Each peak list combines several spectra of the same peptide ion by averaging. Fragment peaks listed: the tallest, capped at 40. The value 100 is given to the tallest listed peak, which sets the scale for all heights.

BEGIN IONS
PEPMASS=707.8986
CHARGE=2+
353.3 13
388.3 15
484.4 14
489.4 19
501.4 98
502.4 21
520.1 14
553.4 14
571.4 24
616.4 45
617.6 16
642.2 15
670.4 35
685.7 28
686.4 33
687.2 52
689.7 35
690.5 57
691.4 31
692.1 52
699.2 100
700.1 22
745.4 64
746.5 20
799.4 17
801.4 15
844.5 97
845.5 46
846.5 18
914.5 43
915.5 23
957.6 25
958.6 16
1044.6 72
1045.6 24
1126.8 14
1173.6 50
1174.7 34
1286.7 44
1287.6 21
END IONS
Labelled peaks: 388.3 -> y3, 501.4 -> y4, 616.4 -> y5, 745.4 -> y6, 844.5 -> y7, 957.6 -> y8, 1044.6 -> y9, 1173.6 -> y10, 1286.7 -> y11, 571.4 -> b5, 670.4 -> b6, 799.4 -> b7, 914.5 -> b8, 1126.8 -> b10, 484.4 -> y4-NH3, 353.3 -> b3-H2O, 553.4 -> b5-H2O, 699.2 -> p-H2O 2+, 502.4 -> y4 iso1, 617.6 -> y5 iso1, 746.5 -> y6 iso1, 845.5 -> y7 iso1, 915.5 -> b8 iso1, 958.6 -> y8 iso1, 1045.6 -> y9 iso1, 1174.7 -> y10 iso1, 1287.6 -> y11 iso1
First choice: KLESLVEDLVNR, 99%
Monoisotopic mass: 1413.7827 Da | Matched intensity: 72% | Protein: Chaperone protein DnaK (dnaK, P0A6Y8) | Residues: 304-315 | Residues whose order the peaks leave open: N11-R12

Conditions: Derived from Escherichia coli. Acquired with CID fragmentation. Fragment masses are of low resolution, good to about 0.5 m/z.